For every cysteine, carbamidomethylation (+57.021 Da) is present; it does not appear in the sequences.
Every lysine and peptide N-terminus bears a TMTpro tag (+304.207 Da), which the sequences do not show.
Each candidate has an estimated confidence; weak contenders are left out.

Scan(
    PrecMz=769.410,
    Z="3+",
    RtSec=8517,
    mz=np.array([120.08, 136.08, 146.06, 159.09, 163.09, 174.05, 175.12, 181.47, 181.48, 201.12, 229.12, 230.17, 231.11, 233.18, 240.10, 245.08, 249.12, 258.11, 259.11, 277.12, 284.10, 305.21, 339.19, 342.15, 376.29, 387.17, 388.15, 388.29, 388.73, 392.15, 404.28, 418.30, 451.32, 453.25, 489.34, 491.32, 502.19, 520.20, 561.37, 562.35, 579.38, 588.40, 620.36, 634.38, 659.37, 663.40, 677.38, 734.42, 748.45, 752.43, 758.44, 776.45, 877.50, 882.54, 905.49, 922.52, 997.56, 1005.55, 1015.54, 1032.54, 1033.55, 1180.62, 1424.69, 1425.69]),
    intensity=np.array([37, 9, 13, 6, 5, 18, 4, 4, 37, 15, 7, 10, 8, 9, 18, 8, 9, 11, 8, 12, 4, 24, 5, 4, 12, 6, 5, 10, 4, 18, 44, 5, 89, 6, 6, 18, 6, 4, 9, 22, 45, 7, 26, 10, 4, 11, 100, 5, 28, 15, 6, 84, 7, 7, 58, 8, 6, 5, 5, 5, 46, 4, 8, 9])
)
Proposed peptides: {"VSEGVEQFEDIW(kyn)QK": "90%"}
Formula: C91[13C]14H162N20[15N]4O33 | Intensity explained: 79% | Bond coverage: 12 of 13 | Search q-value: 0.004 | Measured neutral mass: 2305.208 Da
Identified fragments: 451.32 = y1+, 579.38 = y2+, 882.54 = y4+, 997.56 = y5+, 404.28 = b1+, 491.32 = b2+, 620.36 = b3+, 677.38 = b4+, 776.45 = b5+, 905.49 = b6+, 1033.55 = b7+, 1180.62 = b8+, 1424.69 = b10+, 561.37 = y2-H2O+, 562.35 = y2-NH3+, 752.43 = y3-NH3+, 659.37 = b4-H2O+, 758.44 = b5-H2O+, 1015.54 = b7-H2O+, 376.29 = a1+, 748.45 = a5+, 877.50 = a6+, 1005.55 = a7+, 201.12 = internal VE-CO, 229.12 = internal VE, 240.10 = internal EQ-H2O, 245.08 = internal ED, 249.12 = internal FE-CO, 258.11 = internal EQ, 259.11 = internal FE-H2O, 277.12 = internal FE, 392.15 = internal FED, 520.20 = internal QFED, 120.08 = imm. F, 159.09 = imm. W, 305.21 = whole tag, 1425.69 = b10+ M+1

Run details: Organisms in this study: Homo sapiens and Mus musculus. Conditions of this sample: run type: fraction series; material: hippocampus; tmt channels: wild type and Crbn knockout mice (4 each); fraction: 4. The proteins underwent trypsin digestion. The instrument in this experiment was Orbitrap Eclipse; ions were fragmented by HCD.